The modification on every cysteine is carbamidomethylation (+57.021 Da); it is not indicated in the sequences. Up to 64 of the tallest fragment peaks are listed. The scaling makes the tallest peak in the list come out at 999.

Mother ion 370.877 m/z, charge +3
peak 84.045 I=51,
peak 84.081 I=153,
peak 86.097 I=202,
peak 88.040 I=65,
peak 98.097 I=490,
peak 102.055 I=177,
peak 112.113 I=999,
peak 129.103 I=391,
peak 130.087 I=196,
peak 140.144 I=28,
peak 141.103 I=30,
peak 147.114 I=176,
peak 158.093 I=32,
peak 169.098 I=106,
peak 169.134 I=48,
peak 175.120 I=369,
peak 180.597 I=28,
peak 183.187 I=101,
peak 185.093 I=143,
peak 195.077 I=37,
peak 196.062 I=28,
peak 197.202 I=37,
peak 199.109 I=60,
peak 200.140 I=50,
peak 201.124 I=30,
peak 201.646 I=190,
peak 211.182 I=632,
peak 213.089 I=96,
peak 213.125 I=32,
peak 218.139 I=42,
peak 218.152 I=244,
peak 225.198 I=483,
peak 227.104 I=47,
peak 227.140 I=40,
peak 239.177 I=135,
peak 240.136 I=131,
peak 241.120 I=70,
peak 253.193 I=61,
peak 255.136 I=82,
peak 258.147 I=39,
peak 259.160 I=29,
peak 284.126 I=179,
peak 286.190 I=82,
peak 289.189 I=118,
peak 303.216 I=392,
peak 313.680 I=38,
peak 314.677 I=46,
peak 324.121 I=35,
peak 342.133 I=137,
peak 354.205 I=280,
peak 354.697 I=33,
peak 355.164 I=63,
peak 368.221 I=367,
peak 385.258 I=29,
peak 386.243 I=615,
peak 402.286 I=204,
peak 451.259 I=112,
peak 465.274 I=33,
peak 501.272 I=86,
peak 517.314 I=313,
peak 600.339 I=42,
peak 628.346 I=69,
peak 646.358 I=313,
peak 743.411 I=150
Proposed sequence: [Delta:H(2)C(2)]-LLDPEDVKR, strong, 90%
Mods: an acetaldehyde adduct on the N-terminus
Cleavages seen: 7 of 8
Observed mass: 1109.609 Da
Order taken from the database: L1-L2
Peak assignments: {"a1": 112.11, "a2": 225.20, "y2": 303.22, "y1": 175.12, "b3": 368.22, "y4": 517.31, "y5": 646.36, "y3": 402.29, "imm. L/I": 86.10, "y3 2+": 201.65, "imm. E": 102.06, "imm. K-NH3": 84.08, "y6": 743.41, "DP-CO internal": 185.09, "DPE internal": 342.13, "DP internal": 213.09, "y2-NH3": 286.19, "y5-H2O": 628.35, "imm. D": 88.04, "b2": 253.19, "PE-CO internal": 199.11, "imm. E-H2O": 84.05, "PE internal": 227.10, "y5-H2O 2+": 314.68, "DPE-H2O internal": 324.12, "b4": 465.27, "y1-NH3": 158.09, "y3-NH3": 385.26, "y4 2+": 259.16}

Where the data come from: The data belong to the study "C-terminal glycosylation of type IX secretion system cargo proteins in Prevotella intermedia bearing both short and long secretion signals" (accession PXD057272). Organism: Prevotella intermedia ATCC 25611 = DSM 20706. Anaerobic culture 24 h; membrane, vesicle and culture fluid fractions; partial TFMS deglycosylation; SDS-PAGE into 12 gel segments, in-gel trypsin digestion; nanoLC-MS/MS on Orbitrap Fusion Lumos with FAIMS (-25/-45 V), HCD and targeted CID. Sample details: strain: ATCC 25611; medium: brain-heart infusion and tryptic soy broth with hemin, vitamin K and cysteine; time: 24 h growth. The protease here was trypsin. Mass spectrometer used: Orbitrap Fusion Lumos.